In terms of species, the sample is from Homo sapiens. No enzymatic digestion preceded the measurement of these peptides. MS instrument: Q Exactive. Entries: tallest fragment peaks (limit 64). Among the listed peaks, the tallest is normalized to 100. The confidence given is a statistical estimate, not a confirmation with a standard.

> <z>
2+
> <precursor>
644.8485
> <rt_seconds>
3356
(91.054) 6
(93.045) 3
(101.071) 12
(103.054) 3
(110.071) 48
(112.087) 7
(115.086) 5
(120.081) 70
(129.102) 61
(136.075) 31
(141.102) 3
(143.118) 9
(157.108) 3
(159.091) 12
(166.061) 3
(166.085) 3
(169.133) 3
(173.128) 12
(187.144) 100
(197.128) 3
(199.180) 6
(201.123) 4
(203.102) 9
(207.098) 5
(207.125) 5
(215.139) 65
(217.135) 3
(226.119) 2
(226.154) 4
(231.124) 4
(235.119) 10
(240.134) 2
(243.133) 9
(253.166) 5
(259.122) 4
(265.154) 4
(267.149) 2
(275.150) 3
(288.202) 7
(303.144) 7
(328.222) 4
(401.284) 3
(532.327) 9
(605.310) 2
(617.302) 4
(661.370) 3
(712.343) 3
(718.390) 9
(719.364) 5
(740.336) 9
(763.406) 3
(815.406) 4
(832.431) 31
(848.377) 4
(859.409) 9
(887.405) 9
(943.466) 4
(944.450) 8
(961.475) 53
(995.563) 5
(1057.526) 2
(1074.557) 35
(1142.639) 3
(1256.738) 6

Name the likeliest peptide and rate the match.
TLIENGEMIRI
Conf.: 99%
Other possibilities: none in contention

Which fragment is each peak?
112.087 is Imm-R-NH3, 187.144 is a2, 197.128 is b2-H2O, 215.139 is b2, 243.133 is internal-IE, 288.202 is y2, 328.222 is b3, 401.284 is y3, 532.327 is y4, 661.370 is y5, 718.390 is y6, 815.406 is y7-NH3, 832.431 is y7, 943.466 is y8-H2O, 944.450 is y8-NH3, 961.475 is y8, 1057.526 is y9-NH3, 1074.557 is y9

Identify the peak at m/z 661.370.
That's y5 at m/z 661.370, in other words the last 5 residues (EMIRI), charge 1+.